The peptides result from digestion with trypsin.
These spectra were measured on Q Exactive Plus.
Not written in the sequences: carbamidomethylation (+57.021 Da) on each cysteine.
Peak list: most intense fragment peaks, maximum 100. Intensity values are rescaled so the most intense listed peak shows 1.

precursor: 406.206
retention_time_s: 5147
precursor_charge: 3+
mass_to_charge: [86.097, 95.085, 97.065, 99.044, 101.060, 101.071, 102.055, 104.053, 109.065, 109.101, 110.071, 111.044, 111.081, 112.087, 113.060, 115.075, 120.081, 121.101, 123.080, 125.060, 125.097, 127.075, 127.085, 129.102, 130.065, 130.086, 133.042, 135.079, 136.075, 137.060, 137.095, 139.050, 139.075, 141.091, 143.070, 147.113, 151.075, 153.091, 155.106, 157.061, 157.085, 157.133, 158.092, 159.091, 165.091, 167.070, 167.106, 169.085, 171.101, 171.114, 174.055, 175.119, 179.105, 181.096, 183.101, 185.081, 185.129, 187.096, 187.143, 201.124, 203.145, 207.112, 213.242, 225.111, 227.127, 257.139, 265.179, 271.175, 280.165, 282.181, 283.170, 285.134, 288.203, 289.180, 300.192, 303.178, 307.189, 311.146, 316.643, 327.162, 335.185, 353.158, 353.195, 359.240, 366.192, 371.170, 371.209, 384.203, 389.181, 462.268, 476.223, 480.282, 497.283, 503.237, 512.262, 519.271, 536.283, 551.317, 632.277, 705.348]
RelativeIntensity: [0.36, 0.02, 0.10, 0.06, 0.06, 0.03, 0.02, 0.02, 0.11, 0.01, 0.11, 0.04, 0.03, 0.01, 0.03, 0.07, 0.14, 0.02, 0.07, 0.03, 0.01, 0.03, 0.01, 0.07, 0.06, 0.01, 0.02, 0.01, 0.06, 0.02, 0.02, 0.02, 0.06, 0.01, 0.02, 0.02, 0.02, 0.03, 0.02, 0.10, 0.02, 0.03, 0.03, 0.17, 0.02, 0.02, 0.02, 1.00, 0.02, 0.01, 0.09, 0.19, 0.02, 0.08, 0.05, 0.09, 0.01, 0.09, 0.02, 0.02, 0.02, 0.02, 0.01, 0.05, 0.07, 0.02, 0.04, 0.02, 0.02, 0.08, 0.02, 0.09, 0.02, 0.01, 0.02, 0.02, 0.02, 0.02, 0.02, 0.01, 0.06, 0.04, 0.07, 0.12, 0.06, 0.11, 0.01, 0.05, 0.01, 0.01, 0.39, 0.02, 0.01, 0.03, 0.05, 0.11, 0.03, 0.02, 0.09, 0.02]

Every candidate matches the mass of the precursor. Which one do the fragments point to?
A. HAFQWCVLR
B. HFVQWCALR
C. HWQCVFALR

The answer is HFVQWCALR, option B.

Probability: 99%
Marked peaks: 86.097 (L/I immonium); 175.119 (y1); 159.091 (W immonium); 120.081 (F immonium); 359.240 (y3); 110.071 (H immonium); 519.271 (y4); 285.134 (b2); 366.192 (b3-H2O); 512.262 (b4); 384.203 (b3); 101.071 (Q immonium); 158.092 (y1-NH3); 288.203 (y2); 705.348 (y5); 133.042 (C(cam) immonium); 271.175 (y2-NH3); 143.070 (b2++); 257.139 (a2); 112.087 (R-NH3 immonium)